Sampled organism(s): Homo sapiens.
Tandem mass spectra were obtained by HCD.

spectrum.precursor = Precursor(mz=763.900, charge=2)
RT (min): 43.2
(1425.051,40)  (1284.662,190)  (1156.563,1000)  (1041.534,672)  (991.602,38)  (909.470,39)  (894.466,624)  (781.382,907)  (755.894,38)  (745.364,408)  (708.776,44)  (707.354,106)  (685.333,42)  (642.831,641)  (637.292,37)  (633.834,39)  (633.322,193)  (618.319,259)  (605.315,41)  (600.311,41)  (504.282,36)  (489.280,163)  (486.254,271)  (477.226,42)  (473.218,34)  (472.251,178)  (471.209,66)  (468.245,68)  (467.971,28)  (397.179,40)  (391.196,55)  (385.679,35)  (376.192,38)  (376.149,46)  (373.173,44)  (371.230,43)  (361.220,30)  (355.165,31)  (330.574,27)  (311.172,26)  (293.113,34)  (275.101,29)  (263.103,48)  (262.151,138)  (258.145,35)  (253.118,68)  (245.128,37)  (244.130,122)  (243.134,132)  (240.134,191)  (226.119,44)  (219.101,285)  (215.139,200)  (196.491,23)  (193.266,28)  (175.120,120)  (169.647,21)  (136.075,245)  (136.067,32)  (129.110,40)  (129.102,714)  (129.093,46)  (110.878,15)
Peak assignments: 175.12 y1 +R; 262.15 y2 +S; 361.22 y3 +V; 489.28 y4 +Q; 618.32 y5 +E; 781.38 y6 +Y; 391.20 y6^2; 894.47 y7 +I; 1041.53 y8 +F; 1156.56 y9 +D; 1284.66 y10 +K; 642.83 y10^2; 707.35 y11^2 +E; 243.13 b2 +LE; 371.23 b3 +K; 486.25 b4 +D; 633.32 b5 +F; 909.47 b7 +IY; 245.13 y2-NH3; 472.25 y4-NH3; 600.31 y5-H2O; 633.83 y10-H2O^2; 468.25 b4-H2O; 215.14 a2; 240.13 int(EK-H2O); 244.13 int(KD); 258.15 int(EK); 263.10 int(DF); 275.10 int(YE-H2O); 293.11 int(YE); 373.17 int(EKD); 504.28 int(KDFI); 136.08 imm Y
Peptide: LEKDFIYEQVSR
Confidence: 0.99
Modified residues: none
Bonds covered: 11 of 11
Species: Homo sapiens
Measured neutral mass: 1525.785 Da